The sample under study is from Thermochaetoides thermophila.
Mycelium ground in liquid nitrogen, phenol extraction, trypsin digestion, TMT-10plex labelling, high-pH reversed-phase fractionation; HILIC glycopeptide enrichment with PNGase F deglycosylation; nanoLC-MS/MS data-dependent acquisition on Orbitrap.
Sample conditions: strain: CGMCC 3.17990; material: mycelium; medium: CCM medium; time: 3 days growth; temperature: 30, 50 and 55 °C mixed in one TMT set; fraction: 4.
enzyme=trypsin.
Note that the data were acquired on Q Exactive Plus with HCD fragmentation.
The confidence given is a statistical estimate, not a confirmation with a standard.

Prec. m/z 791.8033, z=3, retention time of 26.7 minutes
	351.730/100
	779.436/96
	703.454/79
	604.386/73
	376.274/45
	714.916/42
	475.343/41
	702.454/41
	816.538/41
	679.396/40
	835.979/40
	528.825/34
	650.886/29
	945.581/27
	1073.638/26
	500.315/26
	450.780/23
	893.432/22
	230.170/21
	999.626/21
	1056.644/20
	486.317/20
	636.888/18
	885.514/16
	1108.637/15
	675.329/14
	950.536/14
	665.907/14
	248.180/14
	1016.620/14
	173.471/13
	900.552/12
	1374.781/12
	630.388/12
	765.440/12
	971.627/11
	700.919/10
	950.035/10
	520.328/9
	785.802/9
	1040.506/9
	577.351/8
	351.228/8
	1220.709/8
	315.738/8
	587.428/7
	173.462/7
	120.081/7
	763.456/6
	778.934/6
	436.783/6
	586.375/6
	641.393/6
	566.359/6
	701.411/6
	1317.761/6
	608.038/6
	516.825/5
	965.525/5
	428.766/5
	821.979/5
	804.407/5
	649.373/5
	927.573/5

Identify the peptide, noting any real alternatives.
(tmt)-K(tmt)DPTVGPFGAELVEVK(tmt)
Match confidence: 99%
Could also be: -

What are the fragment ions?
ion	m/z
imm(F)	120.081
intact tag	230.170
b2^2	351.730
y1	376.274
b4^2	450.780
y2	475.343
b5^2	500.315
b6^2	528.825
b7^2	577.351
y3-H2O	586.375
b1	587.428
y3	604.386
b8^2	650.886
b9^2	679.396
b2	702.454
y4	703.454
b10^2	714.916
b11^2	779.436
prec-H2O^3	785.802
y5	816.538
b12^2	835.979
b13^2	885.514
b4	900.552
y6-H2O	927.573
y6	945.581
b14^2	950.035
b14^2 iso1	950.536
a5	971.627
b5	999.626
y7	1016.620
b6	1056.644
y8	1073.638
y9	1220.709
y10	1317.761
y11	1374.781

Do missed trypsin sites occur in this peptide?
The peptide has 1, after K1.

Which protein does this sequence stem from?
Dolichyl-diphosphooligosaccharide--protein glycosyltransferase subunit 1 (CTHT_0057180, G0SCG8, Chaetomium thermophilum), residues 88 to 103.